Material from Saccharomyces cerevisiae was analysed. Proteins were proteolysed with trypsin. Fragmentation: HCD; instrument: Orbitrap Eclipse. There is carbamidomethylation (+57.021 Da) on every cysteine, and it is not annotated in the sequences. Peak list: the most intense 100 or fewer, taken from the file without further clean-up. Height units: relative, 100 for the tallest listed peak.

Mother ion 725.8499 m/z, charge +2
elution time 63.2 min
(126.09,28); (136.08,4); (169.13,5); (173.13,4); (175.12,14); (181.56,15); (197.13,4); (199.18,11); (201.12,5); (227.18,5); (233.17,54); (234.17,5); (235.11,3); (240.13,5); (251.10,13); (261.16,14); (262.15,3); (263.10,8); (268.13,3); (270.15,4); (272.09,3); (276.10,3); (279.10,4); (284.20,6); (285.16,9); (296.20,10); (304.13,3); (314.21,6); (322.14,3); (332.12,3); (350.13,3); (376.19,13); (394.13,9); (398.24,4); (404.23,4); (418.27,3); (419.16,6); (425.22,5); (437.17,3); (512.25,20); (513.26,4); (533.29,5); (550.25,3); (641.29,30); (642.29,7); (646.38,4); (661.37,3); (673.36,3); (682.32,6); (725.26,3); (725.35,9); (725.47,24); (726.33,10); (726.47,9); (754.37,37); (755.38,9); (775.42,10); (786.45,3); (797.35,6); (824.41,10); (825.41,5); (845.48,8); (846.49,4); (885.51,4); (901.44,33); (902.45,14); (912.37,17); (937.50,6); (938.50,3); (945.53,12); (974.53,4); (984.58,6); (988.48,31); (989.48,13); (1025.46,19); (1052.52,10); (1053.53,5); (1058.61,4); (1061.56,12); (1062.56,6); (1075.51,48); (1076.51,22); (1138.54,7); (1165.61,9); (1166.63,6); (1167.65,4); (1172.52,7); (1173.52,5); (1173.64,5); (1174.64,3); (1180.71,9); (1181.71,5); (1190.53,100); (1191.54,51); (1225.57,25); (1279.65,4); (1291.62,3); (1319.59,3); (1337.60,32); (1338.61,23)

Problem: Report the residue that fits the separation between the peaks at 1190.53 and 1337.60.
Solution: Between the peaks lies a gap of 147.07, matching phenylalanine (F), for which the residue mass is 147.07.

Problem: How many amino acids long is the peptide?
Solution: Residue count: 12.

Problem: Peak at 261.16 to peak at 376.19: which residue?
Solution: They sit 115.03 apart, and that matches aspartate (D) (residue mass 115.03).

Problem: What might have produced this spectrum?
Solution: IFDSSFIESYSR (0.99)

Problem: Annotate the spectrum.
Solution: 136.08 (imm Y); 175.12 (y(1)); 233.17 (a(2)); 234.17 (a(2) 13C); 235.11 (int. SF); 251.10 (int. SY); 261.16 (b(2)); 262.15 (y(2)); 263.10 (int. FD); 304.13 (int. SSF-H2O); 322.14 (int. SSF); 332.12 (int. FDS-H2O); 350.13 (int. FDS); 376.19 (b(3)); 425.22 (y(3)); 437.17 (int. FDSS); 512.25 (y(4)); 550.25 (b(5)); 641.29 (y(5)); 642.29 (y(5) 13C); 754.37 (y(6)); 755.38 (y(6) 13C); 901.44 (y(7)); 902.45 (y(7) 13C); 988.48 (y(8)); 989.48 (y(8) 13C); 1075.51 (y(9)); 1076.51 (y(9) 13C); 1172.52 (y(10)-H2O); 1173.52 (y(10)-H2O 13C); 1190.53 (y(10)); 1191.54 (y(10) 13C); 1319.59 (y(11)-H2O); 1337.60 (y(11)); 1338.61 (y(11) 13C)

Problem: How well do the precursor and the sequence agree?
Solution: Since the calculated m/z is 725.8461, the error works out to +5.3 ppm.

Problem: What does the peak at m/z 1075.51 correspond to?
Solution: At m/z 1075.51: y(9), corresponding to the last 9 residues (SSFIESYSR), charge 1+.

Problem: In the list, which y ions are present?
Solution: y1, y2, y3, y4, y5, y6, y7, y8, y9, y10 and y11.